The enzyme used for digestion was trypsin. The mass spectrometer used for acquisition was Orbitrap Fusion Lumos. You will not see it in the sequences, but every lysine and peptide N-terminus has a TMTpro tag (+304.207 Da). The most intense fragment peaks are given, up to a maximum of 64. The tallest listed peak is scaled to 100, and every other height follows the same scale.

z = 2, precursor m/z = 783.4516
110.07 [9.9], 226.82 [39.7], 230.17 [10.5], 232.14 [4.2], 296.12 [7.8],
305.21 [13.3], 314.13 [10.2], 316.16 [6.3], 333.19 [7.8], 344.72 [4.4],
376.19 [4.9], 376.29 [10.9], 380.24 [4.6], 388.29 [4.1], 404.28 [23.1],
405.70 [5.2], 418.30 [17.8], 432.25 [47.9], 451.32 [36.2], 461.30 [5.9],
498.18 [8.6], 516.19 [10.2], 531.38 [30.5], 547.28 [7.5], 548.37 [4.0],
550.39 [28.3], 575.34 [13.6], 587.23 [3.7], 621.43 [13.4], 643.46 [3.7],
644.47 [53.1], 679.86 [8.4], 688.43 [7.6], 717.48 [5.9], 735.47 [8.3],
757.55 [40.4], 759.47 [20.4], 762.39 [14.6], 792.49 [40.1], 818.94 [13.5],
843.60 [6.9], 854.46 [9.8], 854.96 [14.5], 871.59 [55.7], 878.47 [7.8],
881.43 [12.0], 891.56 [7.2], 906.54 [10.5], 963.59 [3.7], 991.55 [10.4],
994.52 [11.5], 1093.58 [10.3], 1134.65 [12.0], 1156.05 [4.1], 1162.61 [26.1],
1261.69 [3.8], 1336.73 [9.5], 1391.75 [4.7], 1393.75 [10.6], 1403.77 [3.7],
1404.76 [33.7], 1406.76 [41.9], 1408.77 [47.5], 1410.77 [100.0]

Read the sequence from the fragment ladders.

The 2+ precursor ion, m/z 783.4516, has neutral mass 1564.889 Da.

y series, C-terminal end first, starting from the mass of water plus a proton (19.018):
y2 232.14: +213.12 = a gap that fits G + R, or N + V (order open)
y3 333.19: +101.05 = T
y4 432.25: +99.06 = V
y5 547.28: +115.03 = D
y(n) 878.47: +331.19 = unidentified residues
y(n) 991.55: +113.08 = L/I
y(n) 1162.61: +171.06 = a gap that fits G + N (order open)
Final y -> MH+: 403.29 = V with the terminal +304.21

Reading from the N-terminal end, the b series starts at a proton (1.007):
b1 404.28: +403.27 = V with the terminal +304.21
b2 461.30: +57.02 = G
b3 575.34: +114.04 = N
b4 688.43: +113.09 = L/I
b5 759.47: +71.04 = A
b6 906.54: +147.07 = F
b8 1134.65: +228.11 = a gap that fits D + L/I, or E + V, or M + P (order open)

Between the cleavages of b 906.54 and y 547.28, by the precursor mass: 113.08 = L/I

These singly charged ions give only part of the sequence: VGNLAFLDVT[gap 213.12]. Each L may be isoleucine.

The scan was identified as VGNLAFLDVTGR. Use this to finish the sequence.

Gap 213.12 -> GR (213.123)
Calculated mass 1564.890 Da; observed 1564.889 Da.

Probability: 0.99
Labelled peaks:
mz,ion
232.14,y2
333.19,y3
432.25,y4
547.28,y5
878.47,y8
991.55,y9
1162.61,y11
404.28,b1
461.30,b2
575.34,b3
688.43,b4
759.47,b5
906.54,b6
1134.65,b8
316.16,y3-NH3
376.29,a1
376.19,int FLD
305.21,tag ion
Likely interfering peptide: ILLINPTDSDAVGNAVK (3+, m/z 783.46): y1 451.32, b2 531.38, y2 550.39, y3 621.43, b3 644.47, y4 735.47, b4 757.55, y5 792.49, b5 871.59, y6 891.56